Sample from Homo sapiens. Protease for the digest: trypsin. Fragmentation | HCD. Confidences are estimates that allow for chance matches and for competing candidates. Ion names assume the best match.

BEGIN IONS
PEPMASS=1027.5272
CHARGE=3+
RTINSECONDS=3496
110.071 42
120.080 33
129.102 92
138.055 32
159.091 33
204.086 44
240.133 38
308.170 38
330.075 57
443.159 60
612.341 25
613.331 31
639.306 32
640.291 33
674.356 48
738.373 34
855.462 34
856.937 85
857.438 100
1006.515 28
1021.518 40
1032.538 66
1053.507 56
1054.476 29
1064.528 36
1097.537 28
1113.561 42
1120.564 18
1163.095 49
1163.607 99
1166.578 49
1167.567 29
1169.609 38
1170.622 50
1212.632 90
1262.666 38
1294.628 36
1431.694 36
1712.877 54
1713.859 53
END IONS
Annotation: 674.36 (y6), 1053.51 (y9), 1166.58 (y10), 1294.63 (y11), 1431.69 (y12), 1712.88 (y15), 856.94 (y15(2+)), 1006.52 (y17(2+)), 1113.56 (y19(2+)), 1163.10 (y20(2+)), 1212.63 (y21(2+)), 855.46 (b8), 240.13 (b2-H2O), 639.31 (b6-H2O), 640.29 (b6-NH3), 738.37 (b7-H2O), 1021.52 (prec-H2O(3+)), 110.07 (imm(H)), 159.09 (imm(W)), 857.44 (y15(2+) M+1)
Top hit: EKDANVVVVDWLPLAHQLYTDAVNNTR (90%)
Mods: none; Molecular formula: C137H214N38O43; Precursor error: -4.2 ppm; Share of listed intensity explained: 52%; Source protein: Endothelial lipase (LIPG, Q9Y5X9); Organism: Homo sapiens; Order taken from the database: E1-V6, V9-D10, W11-L12, P13-A15, Y19-D21, A22-R27